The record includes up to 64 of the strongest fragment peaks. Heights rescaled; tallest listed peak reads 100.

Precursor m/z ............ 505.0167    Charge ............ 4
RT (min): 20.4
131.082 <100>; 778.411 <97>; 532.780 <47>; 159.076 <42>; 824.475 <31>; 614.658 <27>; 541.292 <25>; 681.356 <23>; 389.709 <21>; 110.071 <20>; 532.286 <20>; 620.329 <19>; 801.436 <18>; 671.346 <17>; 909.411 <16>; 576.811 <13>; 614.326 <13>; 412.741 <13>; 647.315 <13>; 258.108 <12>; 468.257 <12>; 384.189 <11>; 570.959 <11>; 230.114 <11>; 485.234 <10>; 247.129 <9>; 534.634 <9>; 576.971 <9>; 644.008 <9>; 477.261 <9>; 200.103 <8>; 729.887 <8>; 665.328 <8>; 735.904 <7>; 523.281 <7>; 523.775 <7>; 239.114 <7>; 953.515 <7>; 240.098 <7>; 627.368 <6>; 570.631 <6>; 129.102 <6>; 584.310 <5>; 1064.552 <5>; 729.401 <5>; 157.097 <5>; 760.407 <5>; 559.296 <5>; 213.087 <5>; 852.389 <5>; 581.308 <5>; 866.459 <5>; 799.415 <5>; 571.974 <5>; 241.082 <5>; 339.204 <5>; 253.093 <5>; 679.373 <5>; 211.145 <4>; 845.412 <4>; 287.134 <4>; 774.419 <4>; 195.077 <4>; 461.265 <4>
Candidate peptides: {"SAQEPARKKQDPPVTHDL": "99%"}
Chemical formula: C86H141N27O29 | Precursor mass error: -0.6 ppm | Bond coverage: 10 of 17 | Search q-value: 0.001 | Source protein: DnaJ homolog subfamily B member 1 (DNAJB1, P25685) | Taxon: Homo sapiens
Interpreted peaks: 110.071: imm H; 131.082: a2; 159.076: b2; 200.103: internal AQ; 213.087: internal DP; 230.114: internal QE-CO; 239.114: internal TH; 240.098: internal QE-H2O; 247.129: y2; 253.093: internal HD; 258.108: internal QE; 287.134: b3; 384.189: y3; 389.709: y7++; 485.234: y4; 532.286: internal PPVTH; 534.634: y14+++; 584.310: y5; 620.329: b11++; 644.008: y17+++; 647.315: internal PPVTHD; 681.356: y6; 760.407: y7-H2O; 778.411: y7; 801.436: y14++

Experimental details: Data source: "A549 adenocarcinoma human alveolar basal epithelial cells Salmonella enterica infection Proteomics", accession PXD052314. The study covers Escherichia coli and Homo sapiens. Recorded for this sample: strain: A549; material: cells. The workflow contained no protease digestion step. Data were collected with HCD fragmentation on Orbitrap Exploris 480.